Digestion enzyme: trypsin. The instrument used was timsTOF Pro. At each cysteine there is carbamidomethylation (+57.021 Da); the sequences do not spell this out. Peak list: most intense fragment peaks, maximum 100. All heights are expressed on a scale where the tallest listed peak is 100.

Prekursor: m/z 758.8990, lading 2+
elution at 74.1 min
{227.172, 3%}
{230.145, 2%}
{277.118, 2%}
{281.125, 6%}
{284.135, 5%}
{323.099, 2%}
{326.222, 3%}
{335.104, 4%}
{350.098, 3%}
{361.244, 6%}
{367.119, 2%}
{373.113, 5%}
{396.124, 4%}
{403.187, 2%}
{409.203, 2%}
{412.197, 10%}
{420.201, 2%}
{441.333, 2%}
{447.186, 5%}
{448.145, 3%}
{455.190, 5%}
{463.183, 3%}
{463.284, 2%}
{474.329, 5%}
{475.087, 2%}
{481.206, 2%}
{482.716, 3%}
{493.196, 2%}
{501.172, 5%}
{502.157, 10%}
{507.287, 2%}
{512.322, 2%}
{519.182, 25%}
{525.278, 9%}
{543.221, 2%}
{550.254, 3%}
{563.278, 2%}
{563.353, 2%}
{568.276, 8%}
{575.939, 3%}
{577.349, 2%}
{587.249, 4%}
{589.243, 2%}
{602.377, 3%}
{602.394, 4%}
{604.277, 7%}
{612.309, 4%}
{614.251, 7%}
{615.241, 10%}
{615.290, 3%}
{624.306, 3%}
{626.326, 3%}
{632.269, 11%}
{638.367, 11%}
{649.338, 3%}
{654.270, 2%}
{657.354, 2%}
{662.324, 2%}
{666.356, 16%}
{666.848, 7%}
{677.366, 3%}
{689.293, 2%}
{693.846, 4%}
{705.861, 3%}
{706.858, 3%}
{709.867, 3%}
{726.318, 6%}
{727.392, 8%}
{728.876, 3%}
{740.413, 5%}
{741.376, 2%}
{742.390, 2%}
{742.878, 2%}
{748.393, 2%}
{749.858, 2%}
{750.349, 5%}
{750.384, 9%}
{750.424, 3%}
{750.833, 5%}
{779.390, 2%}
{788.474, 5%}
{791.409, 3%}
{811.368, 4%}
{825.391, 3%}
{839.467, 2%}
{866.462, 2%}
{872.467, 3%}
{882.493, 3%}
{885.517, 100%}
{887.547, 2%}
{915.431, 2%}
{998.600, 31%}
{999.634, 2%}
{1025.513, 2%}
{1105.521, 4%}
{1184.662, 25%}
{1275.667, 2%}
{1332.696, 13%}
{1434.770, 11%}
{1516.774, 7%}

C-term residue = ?
Lysine (K)

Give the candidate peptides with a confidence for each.
1) ANM[Oxidation]GEIPWQLLTK (99%)

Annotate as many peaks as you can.
| m/z | ion |
|---|---|
| 885.52 | y7 |
| 998.60 | y8 |
| 519.18 | b5 |
| 1184.66 | y10 |
| 666.36 | y11++ |
| 632.27 | b6 |
| 638.37 | int PWQLL |
| 502.16 | b5-NH3 |
| 412.20 | int PWQ |
| 615.24 | b6-NH3 |
| 750.38 | precursor-NH3++ |
| 525.28 | int IPWQ |
| 1516.77 | precursor |
| 614.25 | b6-H2O |
| 604.28 | a6 |
| 361.24 | y3 |
| 373.11 | b4-NH3 |
| 501.17 | b5-H2O |
| 455.19 | b5-CH4SO |
| 788.47 | y6 |
| 474.33 | y4 |
| 602.39 | y5 |
| 657.35 | y11-H2O++ |

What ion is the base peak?
That's y7 at m/z 885.517, in other words the last 7 residues (PWQLLTK), charge 1+.